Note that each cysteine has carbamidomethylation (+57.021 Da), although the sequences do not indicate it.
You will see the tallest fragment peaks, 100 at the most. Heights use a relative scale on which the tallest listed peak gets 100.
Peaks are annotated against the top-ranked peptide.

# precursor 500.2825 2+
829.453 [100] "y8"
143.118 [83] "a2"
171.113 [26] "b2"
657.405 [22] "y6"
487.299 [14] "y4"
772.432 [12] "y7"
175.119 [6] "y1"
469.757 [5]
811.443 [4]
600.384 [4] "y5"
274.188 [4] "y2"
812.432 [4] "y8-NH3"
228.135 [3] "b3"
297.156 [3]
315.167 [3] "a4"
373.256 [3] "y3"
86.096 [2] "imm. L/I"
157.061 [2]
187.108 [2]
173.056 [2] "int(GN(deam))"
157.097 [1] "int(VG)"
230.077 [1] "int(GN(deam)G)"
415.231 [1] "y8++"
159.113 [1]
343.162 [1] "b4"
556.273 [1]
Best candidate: AVGN(deam)GINVVR, 0.99
Intensity explained: 94% | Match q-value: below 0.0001 | Precursor neutral mass: 998.550 Da | Residues the ladder does not order: A1-V2

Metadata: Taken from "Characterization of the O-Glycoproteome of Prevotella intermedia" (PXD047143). The sample derives from Prevotella intermedia ATCC 25611 = DSM 20706. Sample details: strain: ATCC 25611. Peptides were generated by digestion with trypsin. Data acquired on Orbitrap Fusion Lumos.